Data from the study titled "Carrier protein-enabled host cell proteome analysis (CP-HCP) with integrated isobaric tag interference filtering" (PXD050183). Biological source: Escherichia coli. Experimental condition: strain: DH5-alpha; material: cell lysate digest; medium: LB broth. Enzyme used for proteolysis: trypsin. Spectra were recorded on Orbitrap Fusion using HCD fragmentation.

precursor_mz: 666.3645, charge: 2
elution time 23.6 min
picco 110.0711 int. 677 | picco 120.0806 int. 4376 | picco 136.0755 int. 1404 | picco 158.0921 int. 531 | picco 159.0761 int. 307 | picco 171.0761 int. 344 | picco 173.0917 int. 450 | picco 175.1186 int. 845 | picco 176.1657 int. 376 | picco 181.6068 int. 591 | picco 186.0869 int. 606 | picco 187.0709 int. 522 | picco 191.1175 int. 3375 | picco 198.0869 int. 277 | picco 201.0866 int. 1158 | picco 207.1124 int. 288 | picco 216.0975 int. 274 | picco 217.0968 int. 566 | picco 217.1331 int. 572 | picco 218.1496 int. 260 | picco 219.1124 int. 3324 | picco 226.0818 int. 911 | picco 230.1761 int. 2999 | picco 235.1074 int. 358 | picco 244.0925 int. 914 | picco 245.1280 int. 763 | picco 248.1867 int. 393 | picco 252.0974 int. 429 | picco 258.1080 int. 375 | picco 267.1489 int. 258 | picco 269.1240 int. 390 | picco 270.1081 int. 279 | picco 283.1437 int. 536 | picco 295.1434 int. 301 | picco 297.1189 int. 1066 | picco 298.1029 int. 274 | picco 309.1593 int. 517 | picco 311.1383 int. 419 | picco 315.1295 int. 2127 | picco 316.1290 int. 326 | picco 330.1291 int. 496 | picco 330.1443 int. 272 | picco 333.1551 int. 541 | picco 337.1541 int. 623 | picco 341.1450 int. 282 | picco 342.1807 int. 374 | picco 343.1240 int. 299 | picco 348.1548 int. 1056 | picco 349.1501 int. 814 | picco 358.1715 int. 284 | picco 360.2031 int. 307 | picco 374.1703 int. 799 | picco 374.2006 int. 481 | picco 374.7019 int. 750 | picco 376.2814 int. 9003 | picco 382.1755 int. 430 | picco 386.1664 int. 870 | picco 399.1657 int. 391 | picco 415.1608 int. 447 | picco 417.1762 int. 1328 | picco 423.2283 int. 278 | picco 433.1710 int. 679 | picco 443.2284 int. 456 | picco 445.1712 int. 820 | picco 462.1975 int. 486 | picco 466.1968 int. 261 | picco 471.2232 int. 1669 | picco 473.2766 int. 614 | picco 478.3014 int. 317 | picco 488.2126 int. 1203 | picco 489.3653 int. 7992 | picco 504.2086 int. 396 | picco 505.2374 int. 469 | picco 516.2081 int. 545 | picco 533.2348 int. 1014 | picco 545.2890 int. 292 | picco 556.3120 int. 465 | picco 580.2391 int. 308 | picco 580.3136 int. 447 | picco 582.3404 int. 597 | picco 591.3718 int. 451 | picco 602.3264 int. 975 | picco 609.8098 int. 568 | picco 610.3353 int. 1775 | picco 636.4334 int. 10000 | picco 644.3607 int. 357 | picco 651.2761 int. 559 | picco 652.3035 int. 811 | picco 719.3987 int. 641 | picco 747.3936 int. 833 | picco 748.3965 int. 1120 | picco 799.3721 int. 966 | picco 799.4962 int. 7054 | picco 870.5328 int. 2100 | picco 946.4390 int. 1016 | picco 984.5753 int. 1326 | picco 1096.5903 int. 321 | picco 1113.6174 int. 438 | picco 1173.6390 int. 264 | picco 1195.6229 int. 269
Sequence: FAENAYFIK(tmt) (confidence 99%)
Elemental formula: C62[13C]4H95N12[15N]O16; Calculated mass: 1330.7124 Da; Precursor error: +1.5 ppm; Matched intensity: 63%; Bond coverage: 7 of 8; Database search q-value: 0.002; Observed mass: 1330.714 Da
Fragment annotation: 376.28: y1, 489.37: y2, 636.43: y3, 799.50: y4, 870.53: y5, 984.58: y6, 1113.62: y7, 219.11: b2, 348.15: b3, 462.20: b4, 533.23: b5, 1096.59: y7-NH3, 330.14: b3-H2O, 445.17: b4-NH3, 516.21: b5-NH3, 191.12: a2, 158.09: internal NA-CO, 173.09: internal AE-CO, 186.09: internal NA, 201.09: internal AE, 207.11: internal AY-CO, 216.10: internal EN-CO, 226.08: internal EN-H2O, 235.11: internal AY, 244.09: internal EN, 283.14: internal YF-CO, 297.12: internal AEN-H2O, 311.14: internal YF, 315.13: internal AEN, 349.15: internal NAY, 382.18: internal AYF, 386.17: internal AENA, 120.08: F immonium, 136.08: Y immonium